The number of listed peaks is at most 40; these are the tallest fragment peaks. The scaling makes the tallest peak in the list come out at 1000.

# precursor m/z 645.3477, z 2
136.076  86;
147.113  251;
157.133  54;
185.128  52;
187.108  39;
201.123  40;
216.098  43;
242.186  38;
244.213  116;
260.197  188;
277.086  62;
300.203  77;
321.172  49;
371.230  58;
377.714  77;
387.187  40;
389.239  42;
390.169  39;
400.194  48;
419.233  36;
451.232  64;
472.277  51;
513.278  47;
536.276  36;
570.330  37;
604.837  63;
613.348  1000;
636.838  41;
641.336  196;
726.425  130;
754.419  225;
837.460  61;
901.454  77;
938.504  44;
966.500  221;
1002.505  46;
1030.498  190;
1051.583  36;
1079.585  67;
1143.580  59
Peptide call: RGGELQIM[+15.9949]ELK
Confidence: very strong
Lower-ranked matches: none
Molecular formula: C54H96N16O18S; Monoisotopic mass: 1288.6809 Da; Mass error: -0.1 ppm; Matched intensity: 82%; Backbone bonds with an ion: 7 of 10; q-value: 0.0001; Species: Entamoeba histolytica; Measured neutral mass: 1288.681 Da; Order taken from the database: R1-E4
Identified fragments: y1 = 147.113; y2-H2O = 242.186; y2 = 260.197; internal-M[+15.9949]E = 277.086; b6²⁺ = 321.172; y3-H2O = 371.230; b7²⁺ = 377.714; y3 = 389.239; internal-IM[+15.9949]E = 390.169; b4 = 400.194; b8²⁺ = 451.232; y4-CH4SO = 472.277; b5 = 513.278; y4 = 536.276; precursor-CH4SO²⁺ = 613.348; precursor-NH3²⁺ = 636.838; b6 = 641.336; a7 = 726.425; b7 = 754.419; b8-CH4SO = 837.460; b8 = 901.454; b9-CH4SO = 966.500; a9 = 1002.505; b9 = 1030.498; b10-CH4SO = 1079.585; b10 = 1143.580

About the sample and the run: Sample: Entamoeba histolytica HM-1:IMSS. Experimental condition: strain: HM-1:IMSS; material: trophozoites; genotype: empty vector (pEhEx-HA mock); treatment: DSP crosslinking; medium: BIS medium; extract: anti-HA co-immunoprecipitation eluate. The digestion used trypsin. Spectra from Orbitrap Fusion Lumos.